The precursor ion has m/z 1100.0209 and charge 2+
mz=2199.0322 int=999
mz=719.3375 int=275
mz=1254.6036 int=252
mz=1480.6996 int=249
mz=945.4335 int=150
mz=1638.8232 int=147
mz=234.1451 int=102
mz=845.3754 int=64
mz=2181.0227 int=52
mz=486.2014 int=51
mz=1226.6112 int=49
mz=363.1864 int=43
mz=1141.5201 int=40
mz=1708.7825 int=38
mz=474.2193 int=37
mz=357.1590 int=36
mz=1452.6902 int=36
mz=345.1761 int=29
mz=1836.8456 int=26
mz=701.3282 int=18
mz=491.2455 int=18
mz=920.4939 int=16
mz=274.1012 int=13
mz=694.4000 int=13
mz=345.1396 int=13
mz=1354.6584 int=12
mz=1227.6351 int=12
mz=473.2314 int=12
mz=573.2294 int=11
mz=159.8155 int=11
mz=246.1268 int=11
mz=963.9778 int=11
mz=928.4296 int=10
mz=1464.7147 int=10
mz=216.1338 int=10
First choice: SGEATDGARPQALPEPMQESK
Est. probability: 0.99
Elemental formula: C90H147N27O35S
Mass error: -0.1 ppm
Explained intensity: 94%
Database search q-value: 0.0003
Protein's organism: Homo sapiens
Stretches of unproven order: S1-E3, T5-D6, G7-R9, P10-A12, P14-E15, P16-M17, S20-K21
What each peak is: {"y2-18": 216.1338, "y2": 234.1451, "b3": 274.1012, "b4": 345.1396, "y3-18": 345.1761, "internal-PMQ": 357.1590, "y3": 363.1864, "y4-18": 473.2314, "y4-17": 474.2193, "internal-EPMQ": 486.2014, "y4": 491.2455, "internal-PMQES": 573.2294, "y6-18": 701.3282, "y6": 719.3375, "b9": 845.3754, "y8": 945.4335, "b12": 1141.5201, "a13": 1226.6112, "b13": 1254.6036, "y12": 1354.6584, "b15": 1480.6996, "y15": 1638.8232, "b17": 1708.7825, "b18": 1836.8456, "parent": 2199.0322}

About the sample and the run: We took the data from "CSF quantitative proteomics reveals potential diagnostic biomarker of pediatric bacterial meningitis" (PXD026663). The sample originates from Homo sapiens. Experimental condition: material: cerebrospinal fluid. The proteins were cleaved with trypsin. Measured on Q Exactive. Fragment peaks have been charge-reduced to 1+ wherever their charge could be determined.